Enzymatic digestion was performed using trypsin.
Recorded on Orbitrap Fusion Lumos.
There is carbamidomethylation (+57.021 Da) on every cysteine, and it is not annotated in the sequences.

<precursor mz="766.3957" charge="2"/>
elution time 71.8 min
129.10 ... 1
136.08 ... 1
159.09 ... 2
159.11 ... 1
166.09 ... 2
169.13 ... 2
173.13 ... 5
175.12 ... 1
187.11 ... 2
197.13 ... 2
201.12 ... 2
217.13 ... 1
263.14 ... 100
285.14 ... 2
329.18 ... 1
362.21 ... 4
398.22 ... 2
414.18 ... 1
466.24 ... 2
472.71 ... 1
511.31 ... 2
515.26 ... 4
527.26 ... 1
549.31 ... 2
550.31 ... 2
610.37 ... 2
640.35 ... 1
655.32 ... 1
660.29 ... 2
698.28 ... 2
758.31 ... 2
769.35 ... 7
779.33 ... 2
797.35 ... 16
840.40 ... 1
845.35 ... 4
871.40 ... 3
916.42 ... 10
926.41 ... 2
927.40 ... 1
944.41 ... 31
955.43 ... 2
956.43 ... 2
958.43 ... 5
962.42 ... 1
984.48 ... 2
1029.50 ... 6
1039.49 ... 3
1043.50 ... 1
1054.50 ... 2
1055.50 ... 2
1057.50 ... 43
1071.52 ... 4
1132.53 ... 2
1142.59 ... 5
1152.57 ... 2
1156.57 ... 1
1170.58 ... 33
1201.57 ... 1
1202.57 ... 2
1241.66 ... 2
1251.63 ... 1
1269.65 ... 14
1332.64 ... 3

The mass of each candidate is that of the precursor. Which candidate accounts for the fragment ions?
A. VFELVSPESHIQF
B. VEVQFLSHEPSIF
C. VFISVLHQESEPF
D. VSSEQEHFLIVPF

The peptide is VSSEQEHFLIVPF (D). Looking at matched b and y ions, we get 2 for A, 1 for B, 3 for C and 11 for D.

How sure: firm, 99%
Assignments:
- 166.09: y1
- 263.14: y2
- 362.21: y3
- 187.11: b2
- 660.29: b6
- 797.35: b7
- 944.41: b8
- 472.71: b8(2+)
- 1057.50: b9
- 1170.58: b10
- 1269.65: b11
- 779.33: b7-18
- 926.41: b8-18
- 927.40: b8-17
- 1039.49: b9-18
- 1152.57: b10-18
- 159.11: a2
- 769.35: a7
- 916.42: a8
- 1029.50: a9
- 1142.59: a10
- 1241.66: a11
- 169.13: internal VP-28
- 197.13: internal VP
- 285.14: internal HF
- 398.22: internal HFL
- 414.18: internal EHF
- 511.31: internal HFLI
- 527.26: internal EHFL